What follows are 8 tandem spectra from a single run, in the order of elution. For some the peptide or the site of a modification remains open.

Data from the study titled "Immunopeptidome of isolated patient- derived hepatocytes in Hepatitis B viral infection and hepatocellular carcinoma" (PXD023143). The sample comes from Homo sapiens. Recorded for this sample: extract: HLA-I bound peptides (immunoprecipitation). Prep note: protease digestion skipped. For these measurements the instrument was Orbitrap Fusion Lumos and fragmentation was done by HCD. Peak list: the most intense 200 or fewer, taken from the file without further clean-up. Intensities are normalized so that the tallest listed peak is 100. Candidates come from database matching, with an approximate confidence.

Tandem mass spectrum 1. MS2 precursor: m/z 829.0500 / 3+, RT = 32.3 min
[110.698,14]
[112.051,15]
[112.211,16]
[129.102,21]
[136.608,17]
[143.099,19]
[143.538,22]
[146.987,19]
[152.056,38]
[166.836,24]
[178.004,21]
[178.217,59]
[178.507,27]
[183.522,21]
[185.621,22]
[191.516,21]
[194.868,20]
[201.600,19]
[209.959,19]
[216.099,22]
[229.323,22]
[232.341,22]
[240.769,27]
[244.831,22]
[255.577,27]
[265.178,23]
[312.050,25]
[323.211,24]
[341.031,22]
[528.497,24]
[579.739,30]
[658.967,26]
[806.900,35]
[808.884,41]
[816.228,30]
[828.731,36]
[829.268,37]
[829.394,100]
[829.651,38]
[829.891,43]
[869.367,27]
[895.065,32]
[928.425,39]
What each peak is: none made
Likeliest peptide: none found

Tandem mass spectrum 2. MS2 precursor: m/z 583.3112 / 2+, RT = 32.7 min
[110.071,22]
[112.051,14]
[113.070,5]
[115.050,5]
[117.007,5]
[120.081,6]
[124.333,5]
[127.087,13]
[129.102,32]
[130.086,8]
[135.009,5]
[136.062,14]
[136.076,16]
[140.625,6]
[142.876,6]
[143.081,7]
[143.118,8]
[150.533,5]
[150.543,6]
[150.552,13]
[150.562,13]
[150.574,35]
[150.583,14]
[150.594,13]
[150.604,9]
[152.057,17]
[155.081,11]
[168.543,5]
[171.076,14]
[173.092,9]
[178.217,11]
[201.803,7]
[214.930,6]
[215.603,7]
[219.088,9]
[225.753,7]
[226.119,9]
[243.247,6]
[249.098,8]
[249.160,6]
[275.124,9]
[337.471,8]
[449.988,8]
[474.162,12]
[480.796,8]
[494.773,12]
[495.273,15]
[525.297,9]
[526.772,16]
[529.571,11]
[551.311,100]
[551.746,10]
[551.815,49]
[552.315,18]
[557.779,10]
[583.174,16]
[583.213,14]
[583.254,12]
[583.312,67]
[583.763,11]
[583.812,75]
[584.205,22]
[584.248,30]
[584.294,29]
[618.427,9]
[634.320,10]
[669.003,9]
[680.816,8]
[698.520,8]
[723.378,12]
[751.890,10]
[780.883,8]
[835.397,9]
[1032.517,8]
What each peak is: none made
Likeliest peptide: unknown

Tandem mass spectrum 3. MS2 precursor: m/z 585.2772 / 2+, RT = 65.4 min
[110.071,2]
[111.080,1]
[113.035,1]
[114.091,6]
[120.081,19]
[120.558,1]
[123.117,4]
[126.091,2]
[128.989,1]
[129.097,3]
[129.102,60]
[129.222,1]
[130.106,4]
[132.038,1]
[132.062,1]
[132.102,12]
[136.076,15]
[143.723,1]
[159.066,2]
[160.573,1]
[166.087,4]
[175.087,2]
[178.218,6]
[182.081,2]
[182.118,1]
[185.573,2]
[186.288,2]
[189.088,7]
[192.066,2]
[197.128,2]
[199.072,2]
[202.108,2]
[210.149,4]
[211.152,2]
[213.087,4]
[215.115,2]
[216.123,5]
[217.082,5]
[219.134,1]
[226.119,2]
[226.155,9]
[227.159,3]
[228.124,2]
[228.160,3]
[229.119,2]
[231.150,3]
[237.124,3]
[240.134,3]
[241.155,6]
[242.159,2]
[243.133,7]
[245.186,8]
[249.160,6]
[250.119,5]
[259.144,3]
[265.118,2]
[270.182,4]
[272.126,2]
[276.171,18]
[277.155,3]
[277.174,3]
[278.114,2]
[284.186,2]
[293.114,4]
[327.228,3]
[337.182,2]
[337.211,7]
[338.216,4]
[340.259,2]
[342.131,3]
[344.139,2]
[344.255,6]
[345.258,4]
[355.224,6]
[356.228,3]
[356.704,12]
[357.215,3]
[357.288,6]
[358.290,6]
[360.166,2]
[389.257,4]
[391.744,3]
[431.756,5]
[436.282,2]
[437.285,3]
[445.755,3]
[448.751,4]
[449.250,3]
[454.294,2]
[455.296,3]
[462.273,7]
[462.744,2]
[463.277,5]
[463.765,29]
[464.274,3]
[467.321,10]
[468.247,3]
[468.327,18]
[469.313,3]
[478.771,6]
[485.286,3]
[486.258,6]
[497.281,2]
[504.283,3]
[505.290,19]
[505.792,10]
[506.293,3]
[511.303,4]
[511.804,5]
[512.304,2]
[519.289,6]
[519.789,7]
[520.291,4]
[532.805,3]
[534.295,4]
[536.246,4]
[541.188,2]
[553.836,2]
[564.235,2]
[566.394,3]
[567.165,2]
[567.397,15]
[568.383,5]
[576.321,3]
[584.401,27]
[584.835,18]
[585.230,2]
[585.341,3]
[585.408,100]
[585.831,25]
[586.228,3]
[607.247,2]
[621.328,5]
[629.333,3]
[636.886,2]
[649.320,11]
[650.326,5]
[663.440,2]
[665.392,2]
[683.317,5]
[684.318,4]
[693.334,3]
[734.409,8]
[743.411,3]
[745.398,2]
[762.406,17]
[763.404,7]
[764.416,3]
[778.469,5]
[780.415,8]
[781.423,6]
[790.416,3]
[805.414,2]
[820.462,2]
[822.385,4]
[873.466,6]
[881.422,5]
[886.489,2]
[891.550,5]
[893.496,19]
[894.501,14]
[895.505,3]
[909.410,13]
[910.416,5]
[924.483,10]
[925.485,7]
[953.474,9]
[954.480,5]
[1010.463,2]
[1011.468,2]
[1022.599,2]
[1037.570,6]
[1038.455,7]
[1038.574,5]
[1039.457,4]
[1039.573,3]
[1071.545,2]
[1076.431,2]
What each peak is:
132.10 → y1
790.42 → y6
953.47 → y7
217.08 → b2
536.25 → b4
683.32 → b5
909.41 → b7
1038.46 → b8
114.09 → y1-H2O
243.13 → y2-H2O
199.07 → b2-H2O
189.09 → a2
881.42 → a7
1010.46 → a8
120.08 → imm(F)
136.08 → imm(Y)
684.32 → b5+i
910.42 → b7+i
954.48 → y7+i
1011.47 → a8+i
1039.46 → b8+i
Likeliest peptide: SEYRFPEEL
Match confidence: good

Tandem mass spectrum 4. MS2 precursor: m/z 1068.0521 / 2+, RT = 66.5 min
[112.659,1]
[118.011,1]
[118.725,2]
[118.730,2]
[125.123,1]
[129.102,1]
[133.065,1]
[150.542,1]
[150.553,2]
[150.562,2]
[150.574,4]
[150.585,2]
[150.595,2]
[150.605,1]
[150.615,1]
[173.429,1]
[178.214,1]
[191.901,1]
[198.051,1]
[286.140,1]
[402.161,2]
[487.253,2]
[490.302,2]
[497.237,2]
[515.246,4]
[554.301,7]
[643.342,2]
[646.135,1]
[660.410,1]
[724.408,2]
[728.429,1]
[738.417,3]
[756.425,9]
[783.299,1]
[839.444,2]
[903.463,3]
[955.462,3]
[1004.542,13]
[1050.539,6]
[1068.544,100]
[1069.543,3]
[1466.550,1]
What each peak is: none made
Likeliest peptide: no confident match

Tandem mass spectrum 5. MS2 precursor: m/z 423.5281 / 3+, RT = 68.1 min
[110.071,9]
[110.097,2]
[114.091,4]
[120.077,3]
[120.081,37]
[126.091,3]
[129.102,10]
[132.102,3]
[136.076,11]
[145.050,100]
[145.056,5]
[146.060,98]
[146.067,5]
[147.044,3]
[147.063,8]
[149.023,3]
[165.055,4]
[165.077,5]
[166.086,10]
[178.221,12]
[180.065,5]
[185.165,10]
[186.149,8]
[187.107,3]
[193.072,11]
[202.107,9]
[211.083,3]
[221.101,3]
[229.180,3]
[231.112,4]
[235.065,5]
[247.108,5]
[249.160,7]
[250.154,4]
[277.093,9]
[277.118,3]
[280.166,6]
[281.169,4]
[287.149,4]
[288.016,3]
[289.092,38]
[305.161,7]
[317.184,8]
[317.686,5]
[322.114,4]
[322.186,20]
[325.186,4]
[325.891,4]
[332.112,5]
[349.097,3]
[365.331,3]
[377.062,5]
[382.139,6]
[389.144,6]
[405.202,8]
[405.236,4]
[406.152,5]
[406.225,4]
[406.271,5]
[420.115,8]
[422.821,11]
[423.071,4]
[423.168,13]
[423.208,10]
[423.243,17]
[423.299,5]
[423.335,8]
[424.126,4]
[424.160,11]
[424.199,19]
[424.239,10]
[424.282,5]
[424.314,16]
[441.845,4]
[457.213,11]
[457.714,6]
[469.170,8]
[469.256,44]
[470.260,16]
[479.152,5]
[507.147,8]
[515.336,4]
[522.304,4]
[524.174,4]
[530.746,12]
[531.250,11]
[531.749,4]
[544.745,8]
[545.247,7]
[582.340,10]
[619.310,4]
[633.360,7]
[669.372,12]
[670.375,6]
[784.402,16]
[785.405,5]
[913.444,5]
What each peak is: none made
Likeliest peptide: no peptide assigned

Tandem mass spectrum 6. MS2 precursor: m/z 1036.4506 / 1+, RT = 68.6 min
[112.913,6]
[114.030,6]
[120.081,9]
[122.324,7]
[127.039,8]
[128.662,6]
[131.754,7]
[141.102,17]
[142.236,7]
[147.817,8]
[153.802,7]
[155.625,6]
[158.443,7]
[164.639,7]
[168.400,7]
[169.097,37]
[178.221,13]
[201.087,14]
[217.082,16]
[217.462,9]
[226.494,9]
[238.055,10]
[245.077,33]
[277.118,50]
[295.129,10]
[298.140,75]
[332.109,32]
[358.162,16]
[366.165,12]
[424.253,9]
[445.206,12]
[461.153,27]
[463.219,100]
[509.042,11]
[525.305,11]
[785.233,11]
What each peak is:
295.13 → y2
366.17 → y3
463.22 → y4
217.08 → b2
332.11 → b3
461.15 → b4
277.12 → y2-H2O
445.21 → y4-H2O
298.14 → int(PAE)
358.16 → int(DEL)
120.08 → imm(F)
Likeliest peptide: SEDELPAEF
Match confidence: good

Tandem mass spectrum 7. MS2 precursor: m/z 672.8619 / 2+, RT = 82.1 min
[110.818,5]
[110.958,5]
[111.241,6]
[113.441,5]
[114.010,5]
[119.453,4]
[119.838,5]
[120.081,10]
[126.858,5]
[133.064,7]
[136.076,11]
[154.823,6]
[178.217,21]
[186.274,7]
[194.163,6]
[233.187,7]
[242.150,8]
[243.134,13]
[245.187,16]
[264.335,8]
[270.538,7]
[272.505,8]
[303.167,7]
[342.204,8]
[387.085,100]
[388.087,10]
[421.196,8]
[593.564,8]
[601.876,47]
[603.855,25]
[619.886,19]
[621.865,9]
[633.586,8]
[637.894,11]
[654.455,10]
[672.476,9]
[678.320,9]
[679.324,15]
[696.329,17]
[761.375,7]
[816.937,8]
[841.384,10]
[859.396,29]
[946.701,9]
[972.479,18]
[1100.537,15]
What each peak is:
245.19 → y2
696.33 → b6
859.40 → b7
972.48 → b8
1100.54 → b9
678.32 → b6-H2O
841.38 → b7-H2O
421.20 → b7-H2O²⁺
136.08 → imm(Y)
Likeliest peptide: THENLTYLQLL
Match confidence: good

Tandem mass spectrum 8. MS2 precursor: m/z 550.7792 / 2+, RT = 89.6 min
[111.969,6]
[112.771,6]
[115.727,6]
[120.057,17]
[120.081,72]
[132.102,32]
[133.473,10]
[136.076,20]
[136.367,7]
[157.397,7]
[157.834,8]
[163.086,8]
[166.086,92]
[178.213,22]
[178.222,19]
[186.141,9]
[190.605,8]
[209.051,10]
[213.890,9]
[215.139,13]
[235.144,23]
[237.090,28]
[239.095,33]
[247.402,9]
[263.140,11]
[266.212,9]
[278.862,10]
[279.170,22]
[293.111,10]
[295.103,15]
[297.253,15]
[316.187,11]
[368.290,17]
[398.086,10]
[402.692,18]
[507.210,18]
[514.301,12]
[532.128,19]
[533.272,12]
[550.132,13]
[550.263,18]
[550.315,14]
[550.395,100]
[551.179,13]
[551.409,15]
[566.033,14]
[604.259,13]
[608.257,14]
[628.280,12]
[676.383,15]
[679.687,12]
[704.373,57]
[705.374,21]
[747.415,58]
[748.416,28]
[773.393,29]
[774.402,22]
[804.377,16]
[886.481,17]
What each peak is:
166.09 → y1
279.17 → y2
263.14 → b2
507.21 → b4
608.26 → b5
804.38 → b7-H2O
235.14 → a2
316.19 → int(TLT)
120.08 → imm(F)
136.08 → imm(Y)
Likeliest peptide: VYEDTLTLF
Match confidence: good